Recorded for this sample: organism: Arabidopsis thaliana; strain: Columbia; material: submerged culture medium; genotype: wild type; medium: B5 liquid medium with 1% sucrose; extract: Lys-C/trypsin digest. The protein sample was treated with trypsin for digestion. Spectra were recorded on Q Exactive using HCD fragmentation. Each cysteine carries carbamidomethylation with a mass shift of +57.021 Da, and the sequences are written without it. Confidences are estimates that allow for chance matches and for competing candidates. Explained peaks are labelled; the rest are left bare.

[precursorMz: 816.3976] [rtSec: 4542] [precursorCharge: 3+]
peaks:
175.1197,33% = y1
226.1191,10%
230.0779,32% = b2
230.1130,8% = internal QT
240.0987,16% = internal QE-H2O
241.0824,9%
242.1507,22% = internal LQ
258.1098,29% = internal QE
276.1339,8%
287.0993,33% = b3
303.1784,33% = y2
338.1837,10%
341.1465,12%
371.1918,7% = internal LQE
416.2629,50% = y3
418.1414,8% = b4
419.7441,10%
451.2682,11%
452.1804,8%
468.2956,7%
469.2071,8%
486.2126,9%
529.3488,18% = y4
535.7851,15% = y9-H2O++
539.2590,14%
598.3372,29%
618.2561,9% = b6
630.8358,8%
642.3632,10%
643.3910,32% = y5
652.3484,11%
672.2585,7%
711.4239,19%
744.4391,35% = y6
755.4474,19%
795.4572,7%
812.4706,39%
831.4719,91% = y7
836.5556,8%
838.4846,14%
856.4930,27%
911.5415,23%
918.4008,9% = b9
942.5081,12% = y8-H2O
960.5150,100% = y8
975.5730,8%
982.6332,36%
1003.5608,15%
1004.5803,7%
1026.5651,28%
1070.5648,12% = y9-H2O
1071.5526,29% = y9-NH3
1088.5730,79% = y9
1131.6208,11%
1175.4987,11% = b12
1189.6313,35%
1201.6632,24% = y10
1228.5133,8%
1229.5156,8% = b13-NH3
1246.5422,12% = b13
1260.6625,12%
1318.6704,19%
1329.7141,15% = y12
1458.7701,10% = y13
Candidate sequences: {"NDGMSLAQTAEGALQESTNILQR": 0.99}
Chemical formula: C99H167N31O39S; Calculated monoisotopic mass: 2446.1758 Da; Mass error: -2.0 ppm; Matched intensity: 60%; Bond coverage: 18 of 22; Stretches of unproven order: N1-D2, S5-L6, A7-T9